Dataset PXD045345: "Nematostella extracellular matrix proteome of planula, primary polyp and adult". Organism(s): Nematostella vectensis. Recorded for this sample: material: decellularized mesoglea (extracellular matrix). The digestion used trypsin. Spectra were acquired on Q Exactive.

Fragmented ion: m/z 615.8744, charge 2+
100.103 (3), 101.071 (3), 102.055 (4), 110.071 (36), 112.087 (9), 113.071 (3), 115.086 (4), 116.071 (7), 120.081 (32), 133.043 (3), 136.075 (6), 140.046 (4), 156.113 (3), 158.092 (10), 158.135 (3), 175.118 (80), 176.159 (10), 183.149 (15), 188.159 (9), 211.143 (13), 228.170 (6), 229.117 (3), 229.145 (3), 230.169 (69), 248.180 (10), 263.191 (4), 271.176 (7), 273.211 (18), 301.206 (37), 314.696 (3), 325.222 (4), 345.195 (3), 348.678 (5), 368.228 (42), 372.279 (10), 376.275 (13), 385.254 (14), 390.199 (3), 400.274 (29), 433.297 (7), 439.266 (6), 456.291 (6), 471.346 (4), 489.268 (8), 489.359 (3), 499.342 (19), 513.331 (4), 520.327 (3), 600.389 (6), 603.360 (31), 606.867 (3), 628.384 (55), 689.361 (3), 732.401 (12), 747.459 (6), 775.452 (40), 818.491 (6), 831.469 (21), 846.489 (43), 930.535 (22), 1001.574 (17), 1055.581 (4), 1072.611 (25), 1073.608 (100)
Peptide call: [TMT6plex]-AVVEFAPLR, 99%
Modifications: a TMT 6/10/11-plex tag on the N-terminus
Molecular formula: C55[13C]4H96N13[15N]O14
Calculated monoisotopic mass: 1229.7335 Da
Error: +0.6 ppm
Intensity explained: 68%
Bond coverage: 7 of 8
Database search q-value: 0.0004
From protein: Acyltransferase (NEMVEDRAFT_v1g244419, A7SD32)
Protein positions: 2-10
Species: Nematostella vectensis
Peak annotations: immonium E 102.055 | immonium R-NH3 112.087 | immonium F 120.081 | y1-NH3 158.092 | y1 175.118 | internal PL-CO 183.149 | internal PL 211.143 | internal VE 229.117 | tag ion 230.169 | y2-NH3 271.176 | a1 273.211 | b1 301.206 | y3-NH3 368.228 | a2 372.279 | y3 385.254 | b2 400.274 | y4-NH3 439.266 | y4 456.291 | a3 471.346 | b3 499.342 | a4 600.389 | y5 603.360 | p-H2O++ 606.867 | b4 628.384 | y6 732.401 | a5 747.459 | b5 775.452 | a6 818.491 | y7 831.469 | b6 846.489 | y8 930.535